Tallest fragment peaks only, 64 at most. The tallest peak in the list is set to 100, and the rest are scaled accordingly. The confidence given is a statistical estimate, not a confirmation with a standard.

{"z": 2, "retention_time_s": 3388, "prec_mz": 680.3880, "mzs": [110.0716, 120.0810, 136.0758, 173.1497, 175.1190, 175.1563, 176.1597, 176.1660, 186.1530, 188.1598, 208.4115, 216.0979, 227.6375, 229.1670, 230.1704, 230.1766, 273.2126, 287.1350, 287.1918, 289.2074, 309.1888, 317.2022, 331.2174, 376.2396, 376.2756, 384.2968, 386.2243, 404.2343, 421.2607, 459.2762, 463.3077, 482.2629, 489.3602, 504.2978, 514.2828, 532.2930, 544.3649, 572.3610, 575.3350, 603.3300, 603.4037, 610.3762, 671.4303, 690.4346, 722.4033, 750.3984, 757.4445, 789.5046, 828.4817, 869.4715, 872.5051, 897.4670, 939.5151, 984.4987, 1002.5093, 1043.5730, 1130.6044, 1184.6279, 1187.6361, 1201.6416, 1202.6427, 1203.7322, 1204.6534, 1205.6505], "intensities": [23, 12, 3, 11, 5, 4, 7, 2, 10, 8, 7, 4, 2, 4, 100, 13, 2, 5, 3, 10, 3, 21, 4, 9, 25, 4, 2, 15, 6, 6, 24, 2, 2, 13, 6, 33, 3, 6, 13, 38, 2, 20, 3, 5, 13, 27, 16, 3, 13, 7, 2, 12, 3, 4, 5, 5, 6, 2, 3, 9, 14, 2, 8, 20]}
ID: [TMT6plex]-SSQAFFSK[TMT6plex]
Estimated probability: 99%
Elemental formula: C57[13C]8H100N12[15N]2O17; Calculated mass: 1358.7600 Da; Precursor mass error: +1.1 ppm; Bond coverage: 7 of 7; Source protein: U3 small nucleolar ribonucleoprotein protein MPP10 (MPHOSPH10, O00566); Species: Homo sapiens; Stretches of unproven order: none
Annotated peaks: {"120.0810": "immonium F", "216.0979": "SQ internal", "230.1704": "intact tag", "287.1350": "SQA internal", "289.2074": "a1", "317.2022": "b1", "376.2396": "a2", "376.2756": "y1", "386.2243": "b2-H2O", "404.2343": "b2", "463.3077": "y2", "504.2978": "a3", "514.2828": "b3-H2O", "532.2930": "b3", "575.3350": "a4", "603.3300": "b4", "610.3762": "y3", "722.4033": "a5", "750.3984": "b5", "757.4445": "y4", "828.4817": "y5", "869.4715": "a6", "897.4670": "b6", "939.5151": "y6-NH3", "984.4987": "b7", "1043.5730": "y7"}
Likely interfering peptide: [TMT6plex]-TQLVSNLK[TMT6plex] [z=2] - b2 459.2762, y2 489.3602, b3 572.3610, y3 603.4037, b4 671.4303, y4 690.4346, y5 789.5046, b6 872.5051

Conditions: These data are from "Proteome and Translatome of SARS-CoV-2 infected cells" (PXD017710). The sample material stems from Homo sapiens. Sample conditions: run type: fraction series; material: cells; fraction: 7. The proteins underwent trypsin digestion. Spectra were recorded on Q Exactive HF using HCD fragmentation.